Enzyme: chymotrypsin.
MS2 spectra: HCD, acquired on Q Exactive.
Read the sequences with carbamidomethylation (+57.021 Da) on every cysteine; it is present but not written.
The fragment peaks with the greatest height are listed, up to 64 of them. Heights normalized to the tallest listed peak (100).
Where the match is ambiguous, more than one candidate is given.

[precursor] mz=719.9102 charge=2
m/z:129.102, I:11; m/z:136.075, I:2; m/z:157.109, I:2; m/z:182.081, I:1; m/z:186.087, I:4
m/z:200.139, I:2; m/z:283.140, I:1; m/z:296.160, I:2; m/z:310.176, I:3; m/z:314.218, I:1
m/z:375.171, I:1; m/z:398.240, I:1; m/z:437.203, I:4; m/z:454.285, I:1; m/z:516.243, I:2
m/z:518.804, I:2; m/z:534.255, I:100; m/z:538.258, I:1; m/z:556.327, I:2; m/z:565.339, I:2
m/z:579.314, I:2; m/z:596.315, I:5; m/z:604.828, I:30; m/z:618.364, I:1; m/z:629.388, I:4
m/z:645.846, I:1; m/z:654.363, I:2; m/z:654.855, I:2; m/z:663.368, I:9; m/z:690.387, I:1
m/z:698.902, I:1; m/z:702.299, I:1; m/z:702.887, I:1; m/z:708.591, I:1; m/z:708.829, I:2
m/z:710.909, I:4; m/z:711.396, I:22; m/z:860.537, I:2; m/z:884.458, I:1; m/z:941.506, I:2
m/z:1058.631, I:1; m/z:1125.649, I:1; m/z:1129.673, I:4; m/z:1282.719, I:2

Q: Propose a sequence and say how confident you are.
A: RNVKGPVREGDVL
Confidence in the match: high

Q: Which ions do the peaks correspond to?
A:
941.506,y9
1282.719,y12
454.285,b8(2+)
518.804,b9(2+)
604.828,b11(2+)
654.363,b12(2+)
596.315,b11-NH3(2+)
645.846,b12-NH3(2+)
710.909,precursor-H2O(2+)
711.396,precursor-NH3(2+)

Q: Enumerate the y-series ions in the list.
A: y9 and y12.